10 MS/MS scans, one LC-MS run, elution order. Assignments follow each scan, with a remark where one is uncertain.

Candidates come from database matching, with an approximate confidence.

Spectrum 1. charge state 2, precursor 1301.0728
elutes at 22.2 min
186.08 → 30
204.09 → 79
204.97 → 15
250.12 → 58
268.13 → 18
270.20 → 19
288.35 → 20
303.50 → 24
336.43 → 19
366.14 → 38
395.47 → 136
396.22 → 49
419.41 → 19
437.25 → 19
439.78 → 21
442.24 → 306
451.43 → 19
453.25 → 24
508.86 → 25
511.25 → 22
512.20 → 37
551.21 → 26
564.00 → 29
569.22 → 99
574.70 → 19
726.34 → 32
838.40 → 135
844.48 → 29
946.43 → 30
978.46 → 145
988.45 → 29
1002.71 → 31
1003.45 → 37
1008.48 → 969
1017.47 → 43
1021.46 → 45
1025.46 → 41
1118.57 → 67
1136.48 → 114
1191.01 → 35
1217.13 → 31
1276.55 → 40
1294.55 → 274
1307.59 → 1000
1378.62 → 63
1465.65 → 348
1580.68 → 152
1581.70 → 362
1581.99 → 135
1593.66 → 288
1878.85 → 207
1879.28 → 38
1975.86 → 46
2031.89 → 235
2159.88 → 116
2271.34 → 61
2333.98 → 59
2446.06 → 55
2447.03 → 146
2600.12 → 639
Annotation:
mz,ion
442.24,y4
838.40,y8
1008.48,y10
1307.59,y13
1378.62,y14
1465.65,y15
1580.68,y16
1878.85,y19
988.45,y20++
2447.03,y25
268.13,b3
569.22,b6
1021.46,b11
1136.48,b12
1294.55,b14
1593.66,b17
2159.88,b23
250.12,b3-H2O
551.21,b6-H2O
1003.45,b11-H2O
1276.55,b14-H2O
396.22,internal-PP[Oxidation]GK
511.25,internal-PP[Oxidation]GKD
512.20,internal-PP[Oxidation]GED
Putative IDs:
  GPP[Oxidation]GEDGPP[Oxidation]GKDSAP[Oxidation]GEP[Oxidation]GPP[Oxidation]GEP[Oxidation]GPR: 35%
  anything else: 65%
Observed mass: 2600.131 Da

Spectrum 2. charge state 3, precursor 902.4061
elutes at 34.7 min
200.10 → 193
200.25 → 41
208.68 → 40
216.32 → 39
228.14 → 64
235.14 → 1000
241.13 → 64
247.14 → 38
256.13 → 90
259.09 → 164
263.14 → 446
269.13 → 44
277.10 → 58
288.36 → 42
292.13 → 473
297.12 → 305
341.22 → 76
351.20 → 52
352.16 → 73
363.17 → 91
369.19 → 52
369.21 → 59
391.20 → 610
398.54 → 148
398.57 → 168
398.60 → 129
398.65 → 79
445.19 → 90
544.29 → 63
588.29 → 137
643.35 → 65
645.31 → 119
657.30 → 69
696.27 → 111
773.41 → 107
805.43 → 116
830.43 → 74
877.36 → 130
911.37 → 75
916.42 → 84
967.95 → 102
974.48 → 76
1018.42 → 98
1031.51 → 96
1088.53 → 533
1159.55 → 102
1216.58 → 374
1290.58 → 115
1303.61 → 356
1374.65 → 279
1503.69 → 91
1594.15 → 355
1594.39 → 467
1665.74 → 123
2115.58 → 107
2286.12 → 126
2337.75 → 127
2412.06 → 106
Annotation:
mz,ion
277.10,y2
588.29,y5
645.31,y6
773.41,y7
830.43,y8
974.48,y10
1031.51,y11
1088.53,y12
1159.55,y13
1216.58,y14
1303.61,y15
1374.65,y16
1503.69,y17
263.14,b2
391.20,b3
259.09,y2-H2O
2412.06,b27-NH3
235.14,a2
200.10,internal-QA
256.13,internal-GPT
292.13,internal-YQ
363.17,internal-YQA
369.21,internal-GPTI
Putative IDs:
  VYQAGGMP[Oxidation]GGMHEASGAGGGSGKGPTIEE: 70%
  VYQAGGM[Oxidation]PGGMHEASGAGGGSGKGPTIEE: 15%
  VYQAGGMPGGM[Oxidation]HEASGAGGGSGKGPTIEE: 10%
The peaks do not settle the modification site.
Observed mass: 2704.196 Da

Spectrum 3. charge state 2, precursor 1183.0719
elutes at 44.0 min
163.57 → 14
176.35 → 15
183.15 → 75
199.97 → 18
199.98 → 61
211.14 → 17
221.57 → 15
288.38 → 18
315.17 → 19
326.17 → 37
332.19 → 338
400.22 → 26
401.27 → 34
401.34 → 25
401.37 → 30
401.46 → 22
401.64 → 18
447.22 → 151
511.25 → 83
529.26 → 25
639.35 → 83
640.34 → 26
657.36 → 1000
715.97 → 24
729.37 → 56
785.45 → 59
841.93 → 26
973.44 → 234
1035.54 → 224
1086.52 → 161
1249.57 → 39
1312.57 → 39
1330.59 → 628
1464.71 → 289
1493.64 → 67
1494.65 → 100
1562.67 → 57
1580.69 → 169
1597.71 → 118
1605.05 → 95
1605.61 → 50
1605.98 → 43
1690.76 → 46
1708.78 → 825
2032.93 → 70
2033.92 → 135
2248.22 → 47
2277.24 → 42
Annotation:
mz,ion
332.19,y3
447.22,y4
657.36,y6
785.45,y7
1035.54,y9
973.44,b8
1330.59,b11
1493.64,b12
1580.69,b13
1708.78,b14
2033.92,b17
315.17,y3-NH3
639.35,y6-H2O
640.34,y6-NH3
1312.57,b11-H2O
1562.67,b13-H2O
1690.76,b14-H2O
183.15,internal-PI-CO
211.14,internal-PI
326.17,internal-PID
511.25,internal-PIDGQ
1494.65,b12 isotope
Putative IDs:
  EDFPNRVDELDYSKPIDGQK: 90%
Matched intensity: 76%; Cleavages seen: 7 of 19; Observed mass: 2364.129 Da

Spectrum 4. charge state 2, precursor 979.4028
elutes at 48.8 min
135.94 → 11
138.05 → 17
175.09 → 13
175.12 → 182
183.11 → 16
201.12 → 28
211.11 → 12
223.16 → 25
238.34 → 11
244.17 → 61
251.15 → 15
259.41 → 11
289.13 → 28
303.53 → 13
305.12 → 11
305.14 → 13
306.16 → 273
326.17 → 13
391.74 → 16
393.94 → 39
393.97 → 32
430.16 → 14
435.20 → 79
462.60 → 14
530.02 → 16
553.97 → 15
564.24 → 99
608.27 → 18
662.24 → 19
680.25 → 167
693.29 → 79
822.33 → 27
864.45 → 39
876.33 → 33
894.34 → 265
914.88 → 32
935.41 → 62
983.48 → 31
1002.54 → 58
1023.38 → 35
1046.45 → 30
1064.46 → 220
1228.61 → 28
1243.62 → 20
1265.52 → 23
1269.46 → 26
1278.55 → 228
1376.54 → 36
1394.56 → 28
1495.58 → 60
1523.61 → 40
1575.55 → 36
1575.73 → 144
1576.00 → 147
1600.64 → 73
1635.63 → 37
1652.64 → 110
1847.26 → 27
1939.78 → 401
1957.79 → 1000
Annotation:
mz,ion
175.12,y1
306.16,y2
435.20,y3
564.24,y4
693.29,y5
822.33,y6
935.41,y7
1064.46,y8
1278.55,y10
1600.64,y13
914.88,y15++
680.25,b6
894.34,b8
1023.38,b9
1265.52,b11
1394.56,b12
1523.61,b13
1652.64,b14
289.13,y2-NH3
1046.45,y8-H2O
211.11,b2-H2O
662.24,b6-H2O
876.33,b8-H2O
1376.54,b12-H2O
1635.63,b14-NH3
201.12,a2
1957.79,parent
Putative IDs:
  EVEANDVDEIEEEEMR and a sodium ion in place of a proton (+21.982 Da), position not fixed by the fragments: 90%
Observed mass: 1956.791 Da

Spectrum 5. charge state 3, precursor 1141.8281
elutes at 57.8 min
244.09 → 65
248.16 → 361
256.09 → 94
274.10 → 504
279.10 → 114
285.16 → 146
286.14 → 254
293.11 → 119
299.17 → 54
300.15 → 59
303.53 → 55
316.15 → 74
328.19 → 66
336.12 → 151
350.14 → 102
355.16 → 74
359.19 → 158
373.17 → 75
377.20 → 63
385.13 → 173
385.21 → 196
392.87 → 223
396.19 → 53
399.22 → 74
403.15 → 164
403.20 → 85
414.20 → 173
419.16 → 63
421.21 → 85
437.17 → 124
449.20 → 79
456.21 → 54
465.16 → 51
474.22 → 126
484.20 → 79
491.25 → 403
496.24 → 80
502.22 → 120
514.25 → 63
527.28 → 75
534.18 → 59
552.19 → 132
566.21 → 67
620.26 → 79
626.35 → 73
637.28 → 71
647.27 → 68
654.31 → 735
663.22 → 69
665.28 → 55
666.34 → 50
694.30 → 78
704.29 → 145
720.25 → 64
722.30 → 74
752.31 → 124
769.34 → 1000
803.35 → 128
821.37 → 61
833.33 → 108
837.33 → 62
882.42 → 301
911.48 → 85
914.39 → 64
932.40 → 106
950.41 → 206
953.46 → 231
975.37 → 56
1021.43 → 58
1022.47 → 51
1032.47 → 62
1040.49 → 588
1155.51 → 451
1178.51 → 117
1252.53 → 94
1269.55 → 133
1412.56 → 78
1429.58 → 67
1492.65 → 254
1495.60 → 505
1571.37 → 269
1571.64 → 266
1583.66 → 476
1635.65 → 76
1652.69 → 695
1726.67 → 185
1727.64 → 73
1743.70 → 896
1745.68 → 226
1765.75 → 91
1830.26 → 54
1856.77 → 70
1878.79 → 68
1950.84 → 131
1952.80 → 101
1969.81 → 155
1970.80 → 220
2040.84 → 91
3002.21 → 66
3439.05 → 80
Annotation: none made
Putative IDs: no confident match
Observed mass: 3422.462 Da

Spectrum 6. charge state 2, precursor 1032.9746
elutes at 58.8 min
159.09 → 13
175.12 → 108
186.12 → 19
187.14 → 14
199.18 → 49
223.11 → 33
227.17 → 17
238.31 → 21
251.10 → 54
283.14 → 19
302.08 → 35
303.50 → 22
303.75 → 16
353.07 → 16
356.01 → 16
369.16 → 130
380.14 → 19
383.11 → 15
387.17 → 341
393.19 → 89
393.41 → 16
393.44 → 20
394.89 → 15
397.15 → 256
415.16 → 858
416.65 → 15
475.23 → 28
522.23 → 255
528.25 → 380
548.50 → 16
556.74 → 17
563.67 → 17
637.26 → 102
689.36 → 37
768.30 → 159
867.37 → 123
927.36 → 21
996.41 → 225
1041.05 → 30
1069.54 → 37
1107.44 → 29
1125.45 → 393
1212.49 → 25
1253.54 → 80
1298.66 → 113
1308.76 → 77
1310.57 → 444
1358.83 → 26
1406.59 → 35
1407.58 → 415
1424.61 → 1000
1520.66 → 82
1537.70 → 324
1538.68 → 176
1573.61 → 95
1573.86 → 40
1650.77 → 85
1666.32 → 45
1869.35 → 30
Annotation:
mz,ion
175.12,y1
393.19,y3
522.23,y4
637.26,y5
768.30,y6
867.37,y7
996.41,y8
1125.45,y9
1253.54,y10
1310.57,y11
1424.61,y12
1537.70,y13
1650.77,y14
302.08,b3
415.16,b4
528.25,b5
1069.54,b10
1107.44,y9-H2O
1406.59,y12-H2O
1407.58,y12-NH3
1520.66,y13-NH3
397.15,b4-H2O
387.17,a4
186.12,internal-GK
199.18,internal-IL-CO
227.17,internal-IL
Putative IDs:
  C[Pyro-carbamidomethyl]GTILINGKEEVMDESMR: 70%
  anything else: 30%
Observed mass: 2063.935 Da

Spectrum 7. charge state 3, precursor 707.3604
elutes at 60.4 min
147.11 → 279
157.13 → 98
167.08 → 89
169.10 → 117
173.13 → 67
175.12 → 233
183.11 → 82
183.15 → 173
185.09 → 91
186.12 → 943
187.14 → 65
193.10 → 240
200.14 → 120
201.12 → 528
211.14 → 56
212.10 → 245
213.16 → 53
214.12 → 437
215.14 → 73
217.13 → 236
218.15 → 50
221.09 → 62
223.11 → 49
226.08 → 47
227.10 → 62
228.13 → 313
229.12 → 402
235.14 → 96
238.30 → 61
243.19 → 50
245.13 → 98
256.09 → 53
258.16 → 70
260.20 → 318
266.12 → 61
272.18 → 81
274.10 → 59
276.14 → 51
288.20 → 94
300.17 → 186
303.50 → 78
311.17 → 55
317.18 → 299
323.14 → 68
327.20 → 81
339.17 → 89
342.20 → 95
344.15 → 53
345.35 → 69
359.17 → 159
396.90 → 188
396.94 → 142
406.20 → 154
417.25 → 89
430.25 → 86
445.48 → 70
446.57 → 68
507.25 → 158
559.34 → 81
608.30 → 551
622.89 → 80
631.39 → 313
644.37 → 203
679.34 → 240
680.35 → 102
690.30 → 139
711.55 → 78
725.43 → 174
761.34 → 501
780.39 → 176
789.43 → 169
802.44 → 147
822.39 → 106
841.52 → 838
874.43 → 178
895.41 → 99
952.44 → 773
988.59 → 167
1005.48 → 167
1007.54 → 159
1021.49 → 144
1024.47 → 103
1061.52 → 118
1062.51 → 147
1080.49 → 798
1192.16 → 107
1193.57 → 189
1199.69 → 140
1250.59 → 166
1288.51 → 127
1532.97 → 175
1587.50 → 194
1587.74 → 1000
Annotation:
mz,ion
175.12,y1
406.20,y4
507.25,y5
608.30,y6
679.34,y7
780.39,y8
895.41,y9
952.44,y10
1080.49,y12
1193.57,y13
1250.59,y14
229.12,b2
342.20,b3
201.12,a2
228.13,internal-GIG
256.09,internal-SEG-H2O
274.10,internal-SEG
Putative IDs:
  DLIAAGLSEGIGAGDTATTGSSR: 90%
Matched intensity: 29%; Cleavages seen: 13 of 22; Observed mass: 2119.059 Da

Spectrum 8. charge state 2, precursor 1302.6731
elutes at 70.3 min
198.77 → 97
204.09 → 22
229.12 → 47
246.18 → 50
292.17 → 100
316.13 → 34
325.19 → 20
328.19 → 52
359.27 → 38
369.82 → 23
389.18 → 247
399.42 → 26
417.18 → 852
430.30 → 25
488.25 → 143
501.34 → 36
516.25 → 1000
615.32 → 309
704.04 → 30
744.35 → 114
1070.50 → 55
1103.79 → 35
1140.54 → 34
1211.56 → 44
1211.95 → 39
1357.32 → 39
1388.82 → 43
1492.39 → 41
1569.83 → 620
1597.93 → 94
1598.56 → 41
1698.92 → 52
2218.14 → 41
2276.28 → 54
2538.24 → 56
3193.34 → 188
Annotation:
mz,ion
246.18,y2
359.27,y3
430.30,y4
501.34,y5
1569.83,y14
417.18,b4
516.25,b5
615.32,b6
744.35,b7
389.18,a4
488.25,a5
229.12,internal-VE
292.17,internal-YK
316.13,internal-EW
325.19,internal-PLN
328.19,internal-VVE
Putative IDs:
  VN[Ammonia-loss]GYVVEYKPLNATEWEQAAIVK: 35%
  anything else: 65%
Observed mass: 2603.332 Da

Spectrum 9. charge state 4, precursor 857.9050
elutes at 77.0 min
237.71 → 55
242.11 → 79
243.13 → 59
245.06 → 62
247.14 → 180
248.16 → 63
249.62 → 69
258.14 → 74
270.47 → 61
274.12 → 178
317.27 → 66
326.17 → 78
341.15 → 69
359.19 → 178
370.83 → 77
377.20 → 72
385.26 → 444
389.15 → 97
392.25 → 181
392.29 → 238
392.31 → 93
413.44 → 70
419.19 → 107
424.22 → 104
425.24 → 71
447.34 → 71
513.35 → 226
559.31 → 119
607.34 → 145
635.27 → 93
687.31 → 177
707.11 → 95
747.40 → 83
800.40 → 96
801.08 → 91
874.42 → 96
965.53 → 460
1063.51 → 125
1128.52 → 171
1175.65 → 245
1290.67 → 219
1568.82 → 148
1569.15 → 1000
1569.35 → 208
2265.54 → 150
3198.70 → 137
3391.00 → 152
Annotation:
mz,ion
385.26,y3
513.35,y4
1175.65,y10
1290.67,y11
274.12,b2
389.15,b3
687.31,b7
800.40,b8
Putative IDs:
  LC[Carbamidomethyl]DVGAAIQETMESYEVELDGNTYQVKPIR: 90%
Matched intensity: 24%; Cleavages seen: 8 of 29; Observed mass: 3427.591 Da

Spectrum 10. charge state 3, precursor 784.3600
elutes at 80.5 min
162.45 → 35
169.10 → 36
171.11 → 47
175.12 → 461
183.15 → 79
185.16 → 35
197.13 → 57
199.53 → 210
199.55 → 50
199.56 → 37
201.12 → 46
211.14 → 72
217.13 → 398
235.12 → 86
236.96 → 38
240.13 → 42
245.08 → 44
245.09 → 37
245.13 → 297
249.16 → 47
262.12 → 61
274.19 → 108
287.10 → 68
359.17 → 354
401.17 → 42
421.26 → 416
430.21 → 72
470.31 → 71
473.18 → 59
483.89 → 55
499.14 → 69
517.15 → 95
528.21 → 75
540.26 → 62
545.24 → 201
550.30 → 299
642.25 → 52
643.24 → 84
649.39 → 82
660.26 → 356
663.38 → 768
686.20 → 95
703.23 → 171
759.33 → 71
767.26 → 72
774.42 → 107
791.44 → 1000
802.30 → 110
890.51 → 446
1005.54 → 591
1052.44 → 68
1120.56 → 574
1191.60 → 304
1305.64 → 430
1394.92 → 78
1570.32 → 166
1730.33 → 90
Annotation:
mz,ion
175.12,y1
274.19,y2
421.26,y3
550.30,y4
663.38,y5
791.44,y6
890.51,y7
1005.54,y8
1120.56,y9
1191.60,y10
1305.64,y11
517.15,b5
703.23,b6
802.30,b7
774.42,y6-NH3
499.14,b5-H2O
686.20,b6-NH3
197.13,internal-VP
217.13,internal-PF-CO
245.13,internal-PF
262.12,internal-FN
287.10,internal-N[Deamidated]GN
359.17,internal-PFN
401.17,internal-ADDV
430.21,internal-PFNA
473.18,internal-N[Deamidated]GNW
545.24,internal-PFNAD
660.26,internal-PFNADD
Putative IDs:
  DDN[Deamidated]GNWVPFNADDVQLEFVR: 75%
  DDNGN[Deamidated]WVPFNADDVQLEFVR: 15%
The peaks do not settle the modification site.
Observed mass: 2350.058 Da

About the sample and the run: In terms of species, the sample is from Schistosoma mansoni. Sample details: material: esophageal fragment; time: adult, 45 days after mouse infection. Protease: trypsin.